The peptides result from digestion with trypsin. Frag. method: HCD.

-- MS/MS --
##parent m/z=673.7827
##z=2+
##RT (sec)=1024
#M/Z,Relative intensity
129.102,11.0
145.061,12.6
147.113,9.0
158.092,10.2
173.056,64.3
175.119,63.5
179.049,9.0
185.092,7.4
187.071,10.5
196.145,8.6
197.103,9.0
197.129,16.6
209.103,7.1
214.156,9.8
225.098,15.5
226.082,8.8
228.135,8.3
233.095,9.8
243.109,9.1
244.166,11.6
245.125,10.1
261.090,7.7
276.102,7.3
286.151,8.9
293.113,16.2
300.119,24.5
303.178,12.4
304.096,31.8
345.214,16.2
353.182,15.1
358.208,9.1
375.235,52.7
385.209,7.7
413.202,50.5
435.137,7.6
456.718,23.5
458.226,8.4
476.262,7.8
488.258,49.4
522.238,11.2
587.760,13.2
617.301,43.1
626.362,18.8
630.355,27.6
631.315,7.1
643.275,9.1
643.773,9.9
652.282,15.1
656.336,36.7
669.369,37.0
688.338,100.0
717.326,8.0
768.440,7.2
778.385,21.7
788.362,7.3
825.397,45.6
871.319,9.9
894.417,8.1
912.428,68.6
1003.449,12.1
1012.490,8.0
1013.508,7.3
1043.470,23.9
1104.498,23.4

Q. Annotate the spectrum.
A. y1 = 175.119 | y2 = 303.178 | y4 = 488.258 | y5 = 617.301 | y6 = 688.338 | y7 = 825.397 | y7^2 = 413.202 | y8 = 912.428 | y8^2 = 456.718 | y9 = 1043.470 | y9^2 = 522.238 | y10^2 = 587.760 | b1 = 173.056 | b2 = 304.096 | b3 = 435.137 | y1-17 = 158.092 | y2-17 = 286.151 | y8-18 = 894.417 | a1 = 145.061 | a2 = 276.102 | int EG = 187.071 | int SH-28 = 197.103 | int HA = 209.103 | int SH = 225.098

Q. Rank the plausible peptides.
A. [+43.0058]-EMMSHAEGQQR
Match confidence: 99%

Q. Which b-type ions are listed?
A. b1, b2 and b3.

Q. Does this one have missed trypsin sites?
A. No missed sites.